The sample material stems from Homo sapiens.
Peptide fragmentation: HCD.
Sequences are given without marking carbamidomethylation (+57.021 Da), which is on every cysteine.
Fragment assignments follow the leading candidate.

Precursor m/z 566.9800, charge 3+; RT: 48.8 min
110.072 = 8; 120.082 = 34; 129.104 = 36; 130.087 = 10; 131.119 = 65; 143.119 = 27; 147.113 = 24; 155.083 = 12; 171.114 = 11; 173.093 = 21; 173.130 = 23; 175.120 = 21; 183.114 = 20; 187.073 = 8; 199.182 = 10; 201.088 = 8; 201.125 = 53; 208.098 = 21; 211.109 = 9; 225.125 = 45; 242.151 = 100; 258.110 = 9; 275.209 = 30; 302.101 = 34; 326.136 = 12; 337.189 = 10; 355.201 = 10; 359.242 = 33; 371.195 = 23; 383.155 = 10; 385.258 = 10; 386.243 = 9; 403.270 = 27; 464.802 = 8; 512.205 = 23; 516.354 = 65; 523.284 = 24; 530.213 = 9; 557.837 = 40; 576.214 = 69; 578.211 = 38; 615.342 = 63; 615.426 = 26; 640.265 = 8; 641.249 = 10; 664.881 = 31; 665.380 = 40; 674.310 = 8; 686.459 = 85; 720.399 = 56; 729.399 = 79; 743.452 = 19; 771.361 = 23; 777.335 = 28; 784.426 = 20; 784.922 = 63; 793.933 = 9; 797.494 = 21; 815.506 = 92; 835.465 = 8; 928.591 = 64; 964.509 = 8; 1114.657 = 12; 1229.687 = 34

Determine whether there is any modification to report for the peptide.
Modifications to report: none.

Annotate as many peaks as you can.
{"129.104": "y1-H2O", "130.087": "y1-NH3", "143.119": "int. AV-CO", "147.113": "y1", "171.114": "int. AV", "173.093": "int. EA-CO", "187.073": "int. GE", "201.088": "int. EA", "225.125": "b2-NH3", "242.151": "b2", "258.110": "int. QE", "275.209": "y2", "302.101": "int. DGE", "371.195": "b3", "385.258": "y3-H2O", "386.243": "y3-NH3", "403.270": "y3", "464.802": "y8^2", "516.354": "y4", "557.837": "y10^2", "615.342": "y11^2", "615.426": "y5", "664.881": "y12^2", "665.380": "y12^2+i", "686.459": "y6", "720.399": "y13-H2O^2", "729.399": "y13^2", "771.361": "b7", "784.426": "y14-H2O^2", "784.922": "y14-NH3^2", "797.494": "y7-H2O", "815.506": "y7", "928.591": "y8", "1114.657": "y10", "1229.687": "y11"}

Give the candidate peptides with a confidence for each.
LQEVDGEIEAVLQKK (probable)

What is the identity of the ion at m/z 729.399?
Identity of m/z 729.399: y13^2 - the last 13 residues (EVDGEIEAVLQKK), charge 2+.